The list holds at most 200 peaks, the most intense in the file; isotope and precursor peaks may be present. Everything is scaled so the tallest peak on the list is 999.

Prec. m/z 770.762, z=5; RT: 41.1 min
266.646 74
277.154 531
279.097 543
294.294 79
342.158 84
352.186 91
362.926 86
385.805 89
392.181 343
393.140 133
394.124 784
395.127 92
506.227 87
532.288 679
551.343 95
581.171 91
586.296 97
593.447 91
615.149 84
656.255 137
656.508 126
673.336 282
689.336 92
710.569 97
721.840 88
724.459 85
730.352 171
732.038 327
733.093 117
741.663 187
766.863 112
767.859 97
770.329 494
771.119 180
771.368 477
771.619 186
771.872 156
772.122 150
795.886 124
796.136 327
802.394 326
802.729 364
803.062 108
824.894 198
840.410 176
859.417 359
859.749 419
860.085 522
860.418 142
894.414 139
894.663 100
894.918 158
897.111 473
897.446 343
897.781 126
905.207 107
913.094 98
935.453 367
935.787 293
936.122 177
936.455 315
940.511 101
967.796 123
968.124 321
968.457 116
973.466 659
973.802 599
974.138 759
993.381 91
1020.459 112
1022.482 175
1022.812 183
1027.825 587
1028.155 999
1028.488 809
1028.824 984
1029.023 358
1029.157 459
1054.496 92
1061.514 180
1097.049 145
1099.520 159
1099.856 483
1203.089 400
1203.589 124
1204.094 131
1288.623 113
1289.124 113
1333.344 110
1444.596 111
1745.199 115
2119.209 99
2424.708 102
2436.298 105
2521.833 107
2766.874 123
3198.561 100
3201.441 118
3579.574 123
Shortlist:
1) IYDYDVYNDLGNPDHGENFARPILGGSSTHPYPR [strong, 90%]
Mods: none; Elemental formula: C172H245N47O55; Observed mass: 3848.774 Da; Order taken from the database: I1-Y2, Y4-V6, P13-D14, H15-I23, L24-H30, P31-R34
Annotated peaks: 266.646 is y4 2+, 277.154 is b2, 392.181 is b3, 393.140 is internal YND, 394.124 is internal DYD, 395.127 is internal DYD isotope, 506.227 is internal YNDL, 532.288 is y4, 586.296 is y11 2+, 802.394 is y22 3+, 802.729 is y22 3+ isotope, 803.062 is y22 3+ 2nd isotope, 840.410 is y23 3+, 859.417 is y24 3+, 859.749 is y24 3+ isotope, 860.085 is y24 3+ 2nd isotope, 860.418 is y24 3+ 3rd isotope, 897.111 is y25 3+, 897.446 is y25 3+ isotope, 897.781 is y25 3+ 2nd isotope, 935.453 is y26 3+, 935.787 is y26 3+ isotope, 936.122 is y26 3+ 2nd isotope, 936.455 is y26 3+ 3rd isotope, 973.466 is y27 3+, 973.802 is y27 3+ isotope, 974.138 is y27 3+ 2nd isotope, 1027.825 is y28 3+, 1028.155 is y28 3+ isotope, 1028.488 is y28 3+ 2nd isotope, 1028.824 is y28 3+ 3rd isotope, 1097.049 is y20 2+, 1203.089 is y22 2+, 1203.589 is y22 2+ isotope, 1204.094 is y22 2+ 2nd isotope, 1288.623 is y24 2+, 1289.124 is y24 2+ isotope

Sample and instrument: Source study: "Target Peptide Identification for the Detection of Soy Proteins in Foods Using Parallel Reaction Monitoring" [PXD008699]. Taxonomy: Glycine max. Recorded for this sample: material: seed (soy ingredient); extract: Tris-HCl urea DTT PVPP buffer, tryptic digest. Enzyme used for proteolysis: trypsin. Spectra were recorded on Q Exactive using HCD fragmentation.